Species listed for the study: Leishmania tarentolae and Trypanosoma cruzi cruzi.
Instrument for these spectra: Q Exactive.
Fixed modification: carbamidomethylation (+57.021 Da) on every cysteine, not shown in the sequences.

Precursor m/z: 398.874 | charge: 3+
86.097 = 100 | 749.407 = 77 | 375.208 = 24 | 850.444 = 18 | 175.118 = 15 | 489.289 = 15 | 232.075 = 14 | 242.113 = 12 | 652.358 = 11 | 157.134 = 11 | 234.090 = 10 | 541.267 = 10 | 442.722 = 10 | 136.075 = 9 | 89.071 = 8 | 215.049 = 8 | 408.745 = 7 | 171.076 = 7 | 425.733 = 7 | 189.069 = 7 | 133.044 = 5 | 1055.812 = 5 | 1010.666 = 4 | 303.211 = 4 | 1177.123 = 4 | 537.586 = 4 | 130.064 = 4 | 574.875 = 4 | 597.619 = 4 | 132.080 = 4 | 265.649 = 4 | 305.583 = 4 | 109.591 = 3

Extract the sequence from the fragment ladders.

Given a precursor m/z of 398.874 and a charge of 3+, the neutral mass equals 1193.600 Da.

In the y series, reading runs from the C-terminus and begins at water plus a proton (19.018):
y1 175.118: +156.100 = R
y2 303.211: +128.093 = K
y3 489.289: +186.078 = W
y4 652.358: +163.069 = Y
y5 749.407: +97.049 = P
y6 850.444: +101.037 = T
Final y -> MH+: 344.16 = a gap (residues unknown)

Combined: [gap 344.16]TPYWKR. These steps give only the mass of each gap.

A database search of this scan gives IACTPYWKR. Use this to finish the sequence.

344.16 Da is IAC[Carbamidomethyl], whose residues add up to 344.152.
The whole peptide comes to 1193.602 Da, against 1193.600 measured.

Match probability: 99%
Labelled peaks: 175.118 [y1] | 303.211 [y2] | 489.289 [y3] | 652.358 [y4] | 749.407 [y5] | 375.208 [y5²⁺] | 850.444 [y6] | 425.733 [y6²⁺] | 541.267 [y8²⁺] | 157.134 [a2] | 232.075 [AC internal] | 86.097 [imm(L/I)] | 133.044 [imm(C(cam))] | 136.075 [imm(Y)]